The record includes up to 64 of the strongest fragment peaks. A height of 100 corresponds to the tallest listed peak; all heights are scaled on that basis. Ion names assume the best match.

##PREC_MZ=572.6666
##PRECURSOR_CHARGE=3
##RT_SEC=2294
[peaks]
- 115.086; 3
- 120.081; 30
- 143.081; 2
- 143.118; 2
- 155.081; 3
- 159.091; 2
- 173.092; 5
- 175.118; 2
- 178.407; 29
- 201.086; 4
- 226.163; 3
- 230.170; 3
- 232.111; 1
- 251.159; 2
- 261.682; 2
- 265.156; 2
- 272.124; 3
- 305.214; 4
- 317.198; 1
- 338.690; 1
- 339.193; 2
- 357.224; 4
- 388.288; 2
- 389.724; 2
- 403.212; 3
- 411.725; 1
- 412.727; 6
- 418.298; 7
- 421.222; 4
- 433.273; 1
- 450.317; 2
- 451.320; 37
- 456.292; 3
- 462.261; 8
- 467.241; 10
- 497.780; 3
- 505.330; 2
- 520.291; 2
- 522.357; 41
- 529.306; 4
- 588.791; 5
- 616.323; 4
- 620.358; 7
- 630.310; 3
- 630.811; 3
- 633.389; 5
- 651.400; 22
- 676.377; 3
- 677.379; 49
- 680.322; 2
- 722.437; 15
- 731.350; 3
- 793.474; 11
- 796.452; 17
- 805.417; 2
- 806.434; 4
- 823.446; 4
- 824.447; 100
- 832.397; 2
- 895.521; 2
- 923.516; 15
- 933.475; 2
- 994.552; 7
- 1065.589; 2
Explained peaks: b5 at 824.45; b4 at 677.38; y2 at 522.36; y1 at 451.32; immonium F at 120.08; y3 at 651.40; a5 at 796.45; y4 at 722.44; b6 at 923.52; y5 at 793.47; b1 at 418.30; b7 at 994.55; b3 at 620.36; y3-H2O at 633.39; AE-CO internal at 173.09; AE internal at 201.09; tag ion at 305.21; b5-H2O at 806.43; AA-CO internal at 115.09; y1++ at 226.16; AAE internal at 272.12; b2 at 505.33; AA internal at 143.08; a6 at 895.52; y2++ at 261.68; b8 at 1065.59; y3-H2O++ at 317.20
Peptide: [TMTpro]-LSDGFVAAEAK[TMTpro] (near certain)
Mods: a TMTpro tag on the N-terminus and a TMTpro tag on K11 | Molecular formula: C65[13C]14H128N14[15N]4O23 | Bond coverage: 10 of 10 | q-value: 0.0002 | From protein: Rapamycin-insensitive companion of mTOR (RICTOR, Q6R327) | Residues: 364-374 | Measured neutral mass: 1714.978 Da | Stretches of unproven order: none

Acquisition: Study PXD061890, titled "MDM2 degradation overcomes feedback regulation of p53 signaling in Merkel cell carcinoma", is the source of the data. The sample was obtained from Homo sapiens. The peptides result from digestion with trypsin. Recorded with HCD fragmentation (instrument: Orbitrap Fusion Lumos).